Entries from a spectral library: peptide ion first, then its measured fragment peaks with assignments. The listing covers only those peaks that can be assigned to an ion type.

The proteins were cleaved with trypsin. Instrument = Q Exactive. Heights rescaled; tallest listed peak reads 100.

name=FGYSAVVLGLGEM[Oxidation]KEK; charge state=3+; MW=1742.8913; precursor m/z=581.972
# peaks
102.06, 4% (imm. E)
104.05, 2% (imm. M)
120.08, 100% (imm. F)
129.10, 19% (y1-H2O)
136.08, 54% (imm. Y)
143.12, 6% (int AV-CO)
147.11, 4% (y1)
159.08, 4% (int SA)
171.11, 6% (int AV)
171.15, 5% (int VV-CO)
177.10, 5% (a2)
187.07, 1% (int GE)
193.10, 8% (int GY-CO)
199.14, 2% (int VV)
205.10, 12% (b2)
221.09, 3% (int GY)
223.11, 2% (int YS-CO)
228.13, 1% (int GLG)
233.09, 4% (int YS-H2O)
251.10, 1% (int YS)
258.14, 15% (y2-H2O)
270.18, 4% (int AVV)
276.16, 1% (y2)
290.11, 5% (int GYS-H2O)
304.13, 4% (int YSA-H2O)
308.12, 4% (int GYS)
322.14, 1% (int YSA)
357.21, 3% (int SAVV)
379.16, 2% (int GYSA)
404.25, 3% (y3)
487.28, 1% (y4-CH4SO)
508.22, 1% (b5-H2O)
510.78, 2% (y9++)
607.29, 1% (b6-H2O)
737.35, 8% (y6)
786.43, 3% (y7-CH4SO)
843.46, 19% (y8-CH4SO)
907.46, 19% (y8)
956.54, 6% (y9-CH4SO)
1020.53, 5% (y9)
1055.61, 3% (y10-CH4SO)
1119.60, 3% (y10)
Chance of being right: 99%

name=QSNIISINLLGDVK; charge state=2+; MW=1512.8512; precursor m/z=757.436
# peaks
101.07, 30% (a1)
129.10, 40% (y1-H2O)
130.09, 22% (y1-NH3)
147.11, 49% (y1)
173.13, 17% (int IS-CO)
183.11, 22% (int IS-H2O)
198.09, 39% (b2-H2O)
199.07, 39% (b2-NH3)
200.14, 65% (int NI-CO)
201.12, 26% (int IS)
202.08, 23% (int SN)
216.10, 73% (b2)
228.13, 57% (int NI)
246.18, 70% (y2)
286.14, 14% (int LGD)
312.13, 46% (b3-H2O)
313.11, 84% (b3-NH3)
315.17, 82% (int SNI)
330.14, 60% (b3)
341.22, 38% (int NII)
361.21, 14% (y3)
415.23, 15% (a4)
418.23, 58% (y4)
425.22, 32% (b4-H2O)
426.20, 38% (b4-NH3)
428.25, 51% (int SNII)
443.23, 16% (b4)
531.32, 39% (y5)
644.40, 19% (y6)
852.46, 15% (b8-H2O)
871.53, 17% (y8)
958.56, 100% (y9)
1071.64, 60% (y10)
Chance of being right: 99%

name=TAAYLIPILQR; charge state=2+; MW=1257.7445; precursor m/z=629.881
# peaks
101.07, 7% (imm. Q)
112.09, 2% (imm. R-NH3)
136.08, 30% (imm. Y)
145.10, 30% (a2)
158.09, 3% (y1-NH3)
173.09, 47% (b2)
175.12, 20% (y1)
183.15, 10% (int IP-CO)
207.11, 10% (int AY-CO)
211.14, 11% (int IP)
226.12, 5% (b3-H2O)
235.11, 14% (int AY)
244.13, 37% (b3)
249.16, 6% (int YL-CO)
277.15, 7% (int YL)
286.15, 4% (y2-NH3)
303.18, 4% (y2)
306.14, 7% (int AAY)
324.23, 7% (int LIP)
348.19, 4% (int AYL)
379.20, 8% (a4)
389.18, 4% (b4-H2O)
399.23, 5% (y3-NH3)
407.19, 6% (b4)
416.26, 4% (y3)
452.29, 3% (int PILQ)
502.26, 5% (b5-H2O)
609.37, 11% (y5-NH3)
626.40, 100% (y5)
739.48, 34% (y6)
852.57, 29% (y7)
1015.63, 17% (y8)
1086.67, 9% (y9)
Chance of being right: 99%

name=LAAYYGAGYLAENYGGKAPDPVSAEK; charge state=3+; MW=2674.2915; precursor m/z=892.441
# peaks
129.10, 13% (y1-H2O)
130.09, 3% (y1-NH3)
136.08, 100% (imm. Y)
147.11, 7% (y1)
157.13, 31% (a2)
159.08, 3% (int SA)
169.13, 6% (int PV-CO)
185.13, 85% (b2)
193.10, 7% (int YG-CO)
197.13, 3% (int PV)
207.11, 20% (int AY-CO)
213.09, 5% (int PD)
221.09, 9% (int YG)
235.11, 8% (int AY)
249.16, 3% (int YL-CO)
256.17, 50% (b3)
258.14, 8% (y2-H2O)
277.16, 5% (int YL)
292.13, 9% (int YGA)
299.14, 12% (int YY-CO)
306.15, 8% (int AAY)
327.14, 5% (int YY)
334.18, 7% (int GYL)
347.19, 9% (y3)
348.19, 6% (int YLA)
349.15, 6% (int YGAG)
384.15, 4% (int YYG)
391.24, 10% (a4)
398.17, 3% (int AYY)
405.21, 4% (int AGYL)
419.23, 4% (b4)
434.23, 26% (y4)
630.35, 66% (y6)
842.43, 29% (y8)
913.47, 17% (y9)
1098.58, 5% (y11)
1155.60, 20% (y12)
1318.65, 7% (y13)
1415.67, 4% (y14-NH3)
1432.71, 7% (y14)
1561.74, 4% (y15)
1632.76, 10% (y16)
1745.87, 5% (y17)
1965.95, 8% (y19)
2094.01, 8% (y21)
2257.05, 6% (y22)
Chance of being right: 99%

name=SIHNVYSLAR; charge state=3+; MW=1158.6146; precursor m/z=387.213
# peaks
110.07, 35% (imm. H)
112.09, 4% (imm. R-NH3)
136.08, 100% (imm. Y)
158.09, 12% (y1-NH3)
173.13, 31% (a2)
175.12, 36% (y1)
201.12, 11% (b2)
229.13, 15% (y2-NH3)
246.16, 22% (y2)
251.15, 3% (int IH)
252.11, 25% (int HN)
320.17, 11% (b3-H2O)
338.18, 21% (b3)
351.18, 4% (int HNV)
359.24, 14% (y3)
424.23, 4% (a4)
428.26, 2% (y4-H2O)
429.25, 3% (y4-NH3)
446.27, 56% (y4)
452.23, 25% (b4)
523.30, 16% (a5)
551.30, 10% (b5)
591.33, 3% (y5-H2O)
609.33, 9% (y5)
Chance of being right: 99%